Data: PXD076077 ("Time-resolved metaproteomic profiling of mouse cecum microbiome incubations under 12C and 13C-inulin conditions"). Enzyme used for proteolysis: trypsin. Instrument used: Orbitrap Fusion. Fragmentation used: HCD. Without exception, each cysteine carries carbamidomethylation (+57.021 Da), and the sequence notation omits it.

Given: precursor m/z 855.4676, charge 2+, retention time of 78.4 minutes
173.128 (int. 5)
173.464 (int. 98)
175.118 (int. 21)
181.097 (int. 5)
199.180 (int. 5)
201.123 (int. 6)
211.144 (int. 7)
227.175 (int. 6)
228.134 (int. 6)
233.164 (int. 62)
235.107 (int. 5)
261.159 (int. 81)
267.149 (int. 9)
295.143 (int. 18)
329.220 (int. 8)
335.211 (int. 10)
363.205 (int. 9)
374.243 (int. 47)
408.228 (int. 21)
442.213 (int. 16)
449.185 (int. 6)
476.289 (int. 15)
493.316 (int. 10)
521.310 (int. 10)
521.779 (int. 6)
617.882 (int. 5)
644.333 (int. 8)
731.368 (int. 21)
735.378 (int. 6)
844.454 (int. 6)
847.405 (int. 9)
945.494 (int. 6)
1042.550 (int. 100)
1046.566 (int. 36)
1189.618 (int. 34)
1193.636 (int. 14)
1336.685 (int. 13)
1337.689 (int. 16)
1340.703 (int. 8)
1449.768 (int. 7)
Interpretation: FLLFFPTISSGPIDR, speculative; else FLLFFPTLSSGPIDR, speculative; else FILFFPTLSSGPIDR, speculative
Leucine and isoleucine cannot be told apart here.
Fragment ions under the best match: 175.118 (y1), 644.333 (y6), 731.368 (y7), 844.454 (y8), 945.494 (y9), 1042.550 (y10), 521.779 (y10²⁺), 1189.618 (y11), 1336.685 (y12), 1449.768 (y13), 261.159 (b2), 374.243 (b3), 521.310 (b4), 233.164 (a2), 493.316 (a4), 173.128 (internal-IS-CO), 199.180 (internal-LL-CO), 201.123 (internal-IS), 211.144 (internal-PI), 227.175 (internal-LL), 267.149 (internal-FF-CO), 295.143 (internal-FF), 408.228 (internal-LFF), 1337.689 (y12 13C)